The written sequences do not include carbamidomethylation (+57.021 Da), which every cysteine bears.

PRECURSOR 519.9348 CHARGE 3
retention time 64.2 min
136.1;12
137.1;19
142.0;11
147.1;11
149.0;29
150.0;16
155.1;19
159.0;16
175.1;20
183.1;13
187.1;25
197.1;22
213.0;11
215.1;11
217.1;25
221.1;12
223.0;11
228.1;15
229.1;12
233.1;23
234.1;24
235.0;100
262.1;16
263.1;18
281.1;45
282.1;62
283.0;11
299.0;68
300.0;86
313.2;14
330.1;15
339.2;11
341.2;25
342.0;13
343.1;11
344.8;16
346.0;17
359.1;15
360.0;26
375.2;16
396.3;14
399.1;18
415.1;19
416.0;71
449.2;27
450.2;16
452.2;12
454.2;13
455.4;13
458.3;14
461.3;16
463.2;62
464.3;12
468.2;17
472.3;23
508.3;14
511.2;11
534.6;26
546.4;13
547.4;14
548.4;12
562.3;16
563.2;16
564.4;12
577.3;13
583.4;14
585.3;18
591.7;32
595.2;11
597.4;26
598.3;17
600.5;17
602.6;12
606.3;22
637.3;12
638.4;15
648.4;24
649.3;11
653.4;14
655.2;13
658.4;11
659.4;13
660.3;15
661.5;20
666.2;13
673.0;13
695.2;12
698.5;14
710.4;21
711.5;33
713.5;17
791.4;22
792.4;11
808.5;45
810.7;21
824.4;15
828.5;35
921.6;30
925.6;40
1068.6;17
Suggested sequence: DFINFISDK(+8.01)EWK(+8.01)
Conf.: high
Formula: C61[13C]12H104N12[15N]4O21 | Precursor error: -1.3 ppm | Explained intensity: 18% | Backbone bonds with an ion: 8 of 11 | From protein: Thioredoxin-related transmembrane protein 1 (TMX1, Q9H3N1) | Protein positions: 122-133 | Taxon: Homo sapiens | Order taken from the database: D1-F2, S7-D8, K9-E10
Annotation: 155.1 [y1]; 159.0 [immonium W]; 235.0 [a2]; 263.1 [b2]; 341.2 [y2]; 461.3 [y7++]; 591.7 [y9++]; 606.3 [y4]; 637.3 [b5]; 648.4 [y10++]; 808.5 [y6]; 921.6 [y7]; 1068.6 [y8]

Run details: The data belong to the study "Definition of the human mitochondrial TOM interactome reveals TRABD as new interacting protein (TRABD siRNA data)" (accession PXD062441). Sample source (organism): Homo sapiens. The study maps the human mitochondrial TOM complex interactome and identifies TRABD as a new interactor. In this dataset, HEK293 cells were treated with TRABD siRNA or non-targeting siRNA, SILAC labelled, and lysates were mixed to measure the effect of TRABD knockdown on the cellular proteome, in four biological replicates with a label switch. Recorded for this sample: strain: HEK293 Flp-In T-REx; material: whole cell lysate; medium: SILAC DMEM high glucose with 10% dialyzed FBS; time: 72 h after siRNA transfection; silac mix: TRABD siRNA versus non-targeting siRNA. Cleavage enzyme: trypsin. Mass spectrometer: Orbitrap Ascend. Fragmentation method: HCD. MS2 resolution: low (0.5 m/z tolerance).